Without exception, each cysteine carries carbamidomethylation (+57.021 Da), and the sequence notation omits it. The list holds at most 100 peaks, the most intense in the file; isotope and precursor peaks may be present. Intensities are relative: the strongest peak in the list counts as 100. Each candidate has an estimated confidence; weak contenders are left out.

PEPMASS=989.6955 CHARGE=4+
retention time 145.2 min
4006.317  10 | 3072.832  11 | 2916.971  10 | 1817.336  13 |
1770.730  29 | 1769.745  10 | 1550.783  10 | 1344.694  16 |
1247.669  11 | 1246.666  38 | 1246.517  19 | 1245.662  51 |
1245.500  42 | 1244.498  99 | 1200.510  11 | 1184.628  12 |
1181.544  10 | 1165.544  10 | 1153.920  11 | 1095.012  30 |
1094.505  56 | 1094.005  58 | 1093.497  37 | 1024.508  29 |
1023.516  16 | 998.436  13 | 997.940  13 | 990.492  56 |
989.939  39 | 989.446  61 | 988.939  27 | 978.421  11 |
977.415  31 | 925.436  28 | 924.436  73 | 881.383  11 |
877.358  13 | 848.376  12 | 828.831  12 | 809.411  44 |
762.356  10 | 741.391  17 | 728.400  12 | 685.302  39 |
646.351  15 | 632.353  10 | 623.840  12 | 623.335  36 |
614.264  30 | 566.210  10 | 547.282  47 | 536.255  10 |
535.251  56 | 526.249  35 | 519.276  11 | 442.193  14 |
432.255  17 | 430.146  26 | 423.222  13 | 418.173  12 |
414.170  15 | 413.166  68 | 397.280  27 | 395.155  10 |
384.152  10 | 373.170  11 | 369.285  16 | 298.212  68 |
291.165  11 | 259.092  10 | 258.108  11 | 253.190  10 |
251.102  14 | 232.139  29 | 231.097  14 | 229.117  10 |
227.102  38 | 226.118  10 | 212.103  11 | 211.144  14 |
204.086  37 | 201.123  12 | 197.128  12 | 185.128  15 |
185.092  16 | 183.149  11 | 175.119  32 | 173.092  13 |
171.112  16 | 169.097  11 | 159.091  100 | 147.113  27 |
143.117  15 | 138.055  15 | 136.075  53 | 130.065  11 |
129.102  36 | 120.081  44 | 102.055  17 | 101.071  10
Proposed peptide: AGERDDDEENLPEGEIPPPQDPSEEWVDYVDSLGR picked at isotope +1
Match confidence: probable, 90%
Elemental formula: C168H248N44O67; Monoisotopic mass: 3953.7351 Da; Cleavages seen: 13 of 34; Source protein: Coiled-coil domain-containing protein 174 (CCDC174, Q6PII3); Residues: 137-171; Protein's organism: Homo sapiens; Neutral mass: 3954.753 Da (M+1 peak)
Interpreted peaks: 159.091 is imm W | 1244.498 is b(11) | 924.436 is y(8) | 413.166 is internal-PEGE | 1094.005 is y(19)++ 13C | 1094.505 is y(19)++ 13C2 | 535.251 is internal-PPPQD | 136.075 is imm Y | 547.282 is y(5) | 809.411 is y(7) | 1245.500 is b(11) 13C | 1093.497 is y(19)++ | 526.249 is internal-PEGEI | 175.119 is y(1) | 1095.012 is y(19)++ 13C3 | 232.139 is y(2) | 925.436 is y(8) 13C | 102.055 is imm E | 432.255 is y(4) | 1023.516 is y(9) | 646.351 is y(6) | 414.170 is internal-PEGE 13C | 828.831 is b(15)++ | 373.170 is internal-DSLG | 258.108 is b(3) | 566.210 is b(10)++ | 101.071 is a(2) | 1769.745 is b(16) | 536.255 is internal-PPPQD 13C

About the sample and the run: Species sampled: Homo sapiens. Experimental condition: method: strong cation exchange fractionation; extract: strong cation exchange peptide fraction; fraction: SCX fraction 3. Digestion of the proteins employed trypsin. MS2 fragmentation method: HCD.